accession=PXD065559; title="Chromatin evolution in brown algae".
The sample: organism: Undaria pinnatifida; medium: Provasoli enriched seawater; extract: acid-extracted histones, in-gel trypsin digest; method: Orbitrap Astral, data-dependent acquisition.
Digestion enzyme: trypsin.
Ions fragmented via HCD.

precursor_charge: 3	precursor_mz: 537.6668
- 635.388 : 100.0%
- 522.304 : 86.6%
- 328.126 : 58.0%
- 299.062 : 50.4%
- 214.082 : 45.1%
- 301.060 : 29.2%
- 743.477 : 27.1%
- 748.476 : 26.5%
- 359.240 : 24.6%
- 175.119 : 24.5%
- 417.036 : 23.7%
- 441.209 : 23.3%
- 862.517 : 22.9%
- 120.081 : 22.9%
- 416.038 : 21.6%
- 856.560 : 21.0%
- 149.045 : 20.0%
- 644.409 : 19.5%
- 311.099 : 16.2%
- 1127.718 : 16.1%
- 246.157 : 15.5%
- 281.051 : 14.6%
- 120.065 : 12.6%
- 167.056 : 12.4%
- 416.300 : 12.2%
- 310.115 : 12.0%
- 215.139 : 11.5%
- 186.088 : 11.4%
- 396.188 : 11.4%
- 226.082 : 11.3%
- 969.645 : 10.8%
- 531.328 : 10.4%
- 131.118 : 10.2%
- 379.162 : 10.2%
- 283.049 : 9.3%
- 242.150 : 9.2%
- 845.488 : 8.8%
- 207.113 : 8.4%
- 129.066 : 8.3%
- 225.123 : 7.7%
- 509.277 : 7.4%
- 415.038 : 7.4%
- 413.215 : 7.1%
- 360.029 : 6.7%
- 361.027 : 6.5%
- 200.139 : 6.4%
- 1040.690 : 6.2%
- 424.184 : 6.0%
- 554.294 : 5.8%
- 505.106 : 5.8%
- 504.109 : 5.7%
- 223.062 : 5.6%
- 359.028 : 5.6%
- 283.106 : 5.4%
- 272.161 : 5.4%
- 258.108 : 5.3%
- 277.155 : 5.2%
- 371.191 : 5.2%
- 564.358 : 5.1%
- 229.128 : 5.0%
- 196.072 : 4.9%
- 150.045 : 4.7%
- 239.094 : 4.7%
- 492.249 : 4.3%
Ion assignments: 175.119 y1 +R; 416.300 y3 +KL; 531.328 y4 +D; 644.409 y5 +I; 743.477 y6 +V; 856.560 y7 +L; 969.645 y8 +L; 1040.690 y9 +A; 1127.718 y10 +S; 564.358 y10^2; 242.150 b2 +IQ; 371.191 b3 +E; 200.139 y3-NH3^2; 225.123 b2-NH3
Top candidate: IQEISALLVIDKLR [99%]
Mods: none
Precursor error: +1.2 ppm
Cleavages seen: 11 of 13
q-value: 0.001
Observed mass: 1609.979 Da
Order taken from the database: I1-Q2, K12-L13